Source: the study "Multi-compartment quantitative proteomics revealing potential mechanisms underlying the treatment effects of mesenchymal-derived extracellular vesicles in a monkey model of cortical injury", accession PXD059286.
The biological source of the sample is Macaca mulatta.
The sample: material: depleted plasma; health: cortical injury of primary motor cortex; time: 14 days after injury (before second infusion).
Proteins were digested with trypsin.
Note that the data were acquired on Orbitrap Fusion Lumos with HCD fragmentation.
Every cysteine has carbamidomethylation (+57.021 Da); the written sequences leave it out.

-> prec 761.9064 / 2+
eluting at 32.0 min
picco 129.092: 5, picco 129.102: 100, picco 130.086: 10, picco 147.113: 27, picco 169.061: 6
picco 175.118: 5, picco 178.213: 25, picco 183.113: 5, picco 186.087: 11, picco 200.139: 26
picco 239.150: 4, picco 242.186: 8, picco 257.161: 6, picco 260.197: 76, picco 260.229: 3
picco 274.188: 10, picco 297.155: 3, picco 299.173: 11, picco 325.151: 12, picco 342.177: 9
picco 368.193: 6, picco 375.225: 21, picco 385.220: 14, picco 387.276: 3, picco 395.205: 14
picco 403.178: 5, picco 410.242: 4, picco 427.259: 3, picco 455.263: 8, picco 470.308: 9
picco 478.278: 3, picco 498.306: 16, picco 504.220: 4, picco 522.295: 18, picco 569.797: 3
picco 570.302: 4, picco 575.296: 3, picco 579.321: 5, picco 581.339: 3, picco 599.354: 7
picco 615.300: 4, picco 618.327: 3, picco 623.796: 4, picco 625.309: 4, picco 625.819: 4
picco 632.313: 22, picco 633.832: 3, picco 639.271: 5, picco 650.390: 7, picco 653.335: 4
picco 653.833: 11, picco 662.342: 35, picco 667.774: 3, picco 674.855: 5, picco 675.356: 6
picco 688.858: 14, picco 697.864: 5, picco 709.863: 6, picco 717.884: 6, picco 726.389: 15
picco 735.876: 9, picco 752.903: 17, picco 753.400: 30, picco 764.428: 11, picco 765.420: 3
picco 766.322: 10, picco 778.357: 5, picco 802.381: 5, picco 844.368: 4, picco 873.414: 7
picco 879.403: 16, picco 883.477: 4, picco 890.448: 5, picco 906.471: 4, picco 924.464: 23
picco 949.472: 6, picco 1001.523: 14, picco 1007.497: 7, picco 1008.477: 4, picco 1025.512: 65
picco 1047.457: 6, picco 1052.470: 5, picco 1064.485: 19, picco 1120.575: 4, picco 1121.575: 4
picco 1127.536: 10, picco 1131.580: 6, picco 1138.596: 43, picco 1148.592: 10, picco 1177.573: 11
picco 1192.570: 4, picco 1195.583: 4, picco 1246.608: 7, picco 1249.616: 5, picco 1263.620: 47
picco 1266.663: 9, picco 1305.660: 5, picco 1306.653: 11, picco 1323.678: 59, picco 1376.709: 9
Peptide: AKGQLTCNKFDLK
Confidence: 99%
Could also be: nothing close
Formula: C66H111N19O20S
Measured neutral mass: 1521.798 Da
Assigned peaks: 147.113 -> y1 +K; 260.197 -> y2 +L; 375.225 -> y3 +D; 522.295 -> y4 +F; 650.390 -> y5 +K; 764.428 -> y6 +N; 924.464 -> y7 +C; 1025.512 -> y8 +T; 1138.596 -> y9 +L; 569.797 -> y9^2; 1266.663 -> y10 +Q; 633.832 -> y10^2; 1323.678 -> y11 +G; 662.342 -> y11^2; 726.389 -> y12^2 +K; 200.139 -> b2 +AK; 257.161 -> b3 +G; 385.220 -> b4 +Q; 498.306 -> b5 +L; 599.354 -> b6 +T; 1001.523 -> b9 +CNK; 1148.592 -> b10 +F; 1263.620 -> b11 +D; 632.313 -> b11^2; 1376.709 -> b12 +L; 688.858 -> b12^2; 129.102 -> y1-18; 130.086 -> y1-17; 242.186 -> y2-18; 1007.497 -> y8-18; 1008.477 -> y8-17; 1121.575 -> y9-17; 1305.660 -> y11-18; 1306.653 -> y11-17; 653.335 -> y11-18^2; 653.833 -> y11-17^2; 183.113 -> b2-17; 239.150 -> b3-18; 368.193 -> b4-17; 581.339 -> b6-18; 623.796 -> b11-17^2; 470.308 -> a5; 752.903 -> precursor-18^2; 753.400 -> precursor-17^2; 186.087 -> int. GQ; 299.173 -> int. GQL; 403.178 -> int. CNK; 570.302 -> y9^2+i